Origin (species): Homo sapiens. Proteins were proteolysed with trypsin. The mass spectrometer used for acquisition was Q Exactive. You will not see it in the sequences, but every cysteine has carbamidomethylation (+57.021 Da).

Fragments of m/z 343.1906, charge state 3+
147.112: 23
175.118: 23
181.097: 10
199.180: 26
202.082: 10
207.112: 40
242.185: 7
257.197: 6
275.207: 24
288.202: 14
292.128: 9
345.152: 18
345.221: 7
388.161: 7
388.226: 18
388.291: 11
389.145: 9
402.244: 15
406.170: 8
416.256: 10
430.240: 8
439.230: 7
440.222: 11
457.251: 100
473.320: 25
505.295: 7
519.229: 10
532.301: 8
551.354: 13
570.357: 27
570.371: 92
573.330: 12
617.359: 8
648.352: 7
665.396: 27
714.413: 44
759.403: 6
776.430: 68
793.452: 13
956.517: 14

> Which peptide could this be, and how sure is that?
- AYQNYIKK, 99%

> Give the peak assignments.
y6-NH3 776.430 | a2 207.112 | y5 665.396 | y2 275.207 | y1 147.112 | b3-H2O 345.152 | y7 956.517 | y4 551.354 | y6 793.452 | y3 388.291 | int. YQN 406.170 | y2-H2O 257.197

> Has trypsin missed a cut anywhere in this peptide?
1: after K7.

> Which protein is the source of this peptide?
Neprilysin (MME, P08473), residues 661 to 668.

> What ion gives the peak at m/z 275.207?
Peak m/z 275.207 -> y2: the last 2 residues (KK), charge 1+.